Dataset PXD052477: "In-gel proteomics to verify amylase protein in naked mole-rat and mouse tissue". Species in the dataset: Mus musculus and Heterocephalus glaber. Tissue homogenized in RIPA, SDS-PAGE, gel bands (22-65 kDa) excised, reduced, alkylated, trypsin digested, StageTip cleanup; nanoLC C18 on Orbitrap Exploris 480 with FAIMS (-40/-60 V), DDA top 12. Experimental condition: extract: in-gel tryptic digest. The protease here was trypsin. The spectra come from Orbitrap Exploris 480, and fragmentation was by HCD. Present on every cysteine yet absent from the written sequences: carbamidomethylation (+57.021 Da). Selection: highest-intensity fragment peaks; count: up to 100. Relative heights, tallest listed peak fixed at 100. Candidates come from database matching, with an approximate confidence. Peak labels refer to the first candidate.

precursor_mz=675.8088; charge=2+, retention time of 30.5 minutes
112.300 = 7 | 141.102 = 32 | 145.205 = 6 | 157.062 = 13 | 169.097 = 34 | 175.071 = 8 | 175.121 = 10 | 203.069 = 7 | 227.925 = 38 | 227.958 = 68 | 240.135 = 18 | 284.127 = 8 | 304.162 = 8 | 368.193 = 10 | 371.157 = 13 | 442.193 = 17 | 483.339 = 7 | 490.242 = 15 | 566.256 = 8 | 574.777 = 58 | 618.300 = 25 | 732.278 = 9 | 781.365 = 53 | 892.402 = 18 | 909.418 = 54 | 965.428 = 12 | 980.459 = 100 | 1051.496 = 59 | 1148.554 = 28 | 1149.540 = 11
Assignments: y1 +R at 175.121; y2 +E at 304.162; y3 +W at 490.242; y4 +Q at 618.300; y5 +Y at 781.365; y6 +Q at 909.418; y7 +A at 980.459; y8 +A at 1051.496; y9 +P at 1148.554; y9^2 at 574.777; b2 +SD at 203.069; b4 +PA at 371.157; b5 +A at 442.193; y6-NH3 at 892.402; a2 at 175.071; internal-PA-CO at 141.102; internal-PA at 169.097; internal-PAA at 240.135; internal-DPA at 284.127; internal-PAAQ at 368.193
Peptide call: SDPAAQYQWER, 99%
PTMs: none; Elemental formula: C59H83N17O20; Precursor error: +2.2 ppm; Matched intensity: 76%; Backbone bonds with an ion: 9 of 10; Neutral mass: 1349.603 Da; Residues whose order the peaks leave open: S1-D2